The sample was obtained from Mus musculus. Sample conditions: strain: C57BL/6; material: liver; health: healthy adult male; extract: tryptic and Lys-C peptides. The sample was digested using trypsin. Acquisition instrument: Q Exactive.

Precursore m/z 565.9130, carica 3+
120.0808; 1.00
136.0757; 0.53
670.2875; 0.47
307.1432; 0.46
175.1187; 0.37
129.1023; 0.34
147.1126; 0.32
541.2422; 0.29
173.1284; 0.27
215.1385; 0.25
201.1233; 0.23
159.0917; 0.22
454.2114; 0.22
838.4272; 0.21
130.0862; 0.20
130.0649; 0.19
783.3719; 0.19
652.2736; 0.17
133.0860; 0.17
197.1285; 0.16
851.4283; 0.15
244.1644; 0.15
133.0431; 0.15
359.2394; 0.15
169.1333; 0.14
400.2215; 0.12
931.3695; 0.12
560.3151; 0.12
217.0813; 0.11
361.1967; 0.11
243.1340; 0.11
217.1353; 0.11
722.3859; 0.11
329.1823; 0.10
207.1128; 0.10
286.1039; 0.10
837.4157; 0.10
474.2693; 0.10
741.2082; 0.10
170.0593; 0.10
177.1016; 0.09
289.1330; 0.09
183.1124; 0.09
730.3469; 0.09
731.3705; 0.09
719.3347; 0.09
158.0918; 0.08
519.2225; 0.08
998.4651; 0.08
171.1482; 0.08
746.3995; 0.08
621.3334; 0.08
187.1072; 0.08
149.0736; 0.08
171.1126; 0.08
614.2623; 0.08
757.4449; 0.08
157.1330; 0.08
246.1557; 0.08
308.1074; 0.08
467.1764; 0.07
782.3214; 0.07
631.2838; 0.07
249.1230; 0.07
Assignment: ISSEYSDMIESFC(+57.02)K
Match confidence: confident
PTMs: carbamidomethylation on C13; Elemental formula: C72H110N16O27S2; Monoisotopic mass: 1694.7168 Da; Mass error: +0.2 ppm; Protein: UDP-glucuronosyltransferase (Ugt2b1, Q8R084); Position in protein: 116-129; Species: Mus musculus
Marked peaks:
| m/z | ion |
|---|---|
| 120.0808 | F immonium |
| 129.1023 | y1-H2O |
| 130.0862 | y1-NH3 |
| 133.0431 | C(cam) immonium |
| 136.0757 | Y immonium |
| 147.1126 | y1 |
| 173.1284 | a2 |
| 183.1124 | b2-H2O |
| 201.1233 | b2 |
| 215.1385 | int. IE-CO |
| 217.0813 | int. SE |
| 243.1340 | int. IE |
| 289.1330 | y2-H2O |
| 307.1432 | y2 |
| 308.1074 | int. FC(+57.02) |
| 454.2114 | y3 |
| 467.1764 | int. SSEY |
| 541.2422 | y4 |
| 652.2736 | y5-H2O |
| 670.2875 | y5 |
| 782.3214 | b7 |
| 783.3719 | y6 |
Looks chimeric with: KWDSNVIETFDIAR, 3+, precursor 565.29. Ions: y1 175.1187, y2 246.1557, y3 359.2394, y4 474.2693, y5 621.3334, b5 631.2838, y6 722.3859, b6 730.3469, y7 851.4283